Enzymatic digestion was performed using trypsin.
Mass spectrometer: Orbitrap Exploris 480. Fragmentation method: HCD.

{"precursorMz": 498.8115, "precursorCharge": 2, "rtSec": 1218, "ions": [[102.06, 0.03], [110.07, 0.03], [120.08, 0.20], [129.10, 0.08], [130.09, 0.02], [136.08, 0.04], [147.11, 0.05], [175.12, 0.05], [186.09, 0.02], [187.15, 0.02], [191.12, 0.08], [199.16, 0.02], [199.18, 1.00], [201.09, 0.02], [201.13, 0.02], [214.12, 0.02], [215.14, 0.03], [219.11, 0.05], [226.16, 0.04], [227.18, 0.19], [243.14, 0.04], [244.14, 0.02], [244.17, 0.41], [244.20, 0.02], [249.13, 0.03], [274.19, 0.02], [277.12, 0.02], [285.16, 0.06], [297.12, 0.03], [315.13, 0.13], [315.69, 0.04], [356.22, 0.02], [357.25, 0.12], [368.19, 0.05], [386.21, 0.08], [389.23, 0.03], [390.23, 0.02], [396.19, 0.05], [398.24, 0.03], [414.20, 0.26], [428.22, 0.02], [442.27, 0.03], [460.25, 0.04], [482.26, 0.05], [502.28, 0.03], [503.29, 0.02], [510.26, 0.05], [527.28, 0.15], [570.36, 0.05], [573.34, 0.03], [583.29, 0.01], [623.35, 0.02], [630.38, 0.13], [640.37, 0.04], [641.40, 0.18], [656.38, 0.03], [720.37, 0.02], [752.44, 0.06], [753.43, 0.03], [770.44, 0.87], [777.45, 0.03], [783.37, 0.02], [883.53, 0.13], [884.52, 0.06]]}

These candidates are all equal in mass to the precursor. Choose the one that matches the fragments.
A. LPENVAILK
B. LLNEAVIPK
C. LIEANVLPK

Candidate C: LIEANVLPK. Matched b and y ions by option: 3 for A, 8 for B and 11 for C.

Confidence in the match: 99%
Explained peaks:
mz,ion
102.06,imm E
129.10,y1-H2O
130.09,y1-NH3
147.11,y1
186.09,internal-AN
199.18,a2
201.09,internal-EA
214.12,internal-NV
215.14,internal-IE-CO
226.16,y2-H2O
227.18,b2
243.14,internal-IE
244.17,y2
285.16,internal-ANV
297.12,internal-EAN-H2O
315.13,internal-EAN
356.22,b3
357.25,y3
398.24,internal-ANVL
414.20,internal-EANV
428.22,internal-IEAN
442.27,y8^2+
570.36,y5
623.35,b6-NH3
640.37,b6
641.40,y6
752.44,y7-H2O
753.43,y7-NH3
770.44,y7
883.53,y8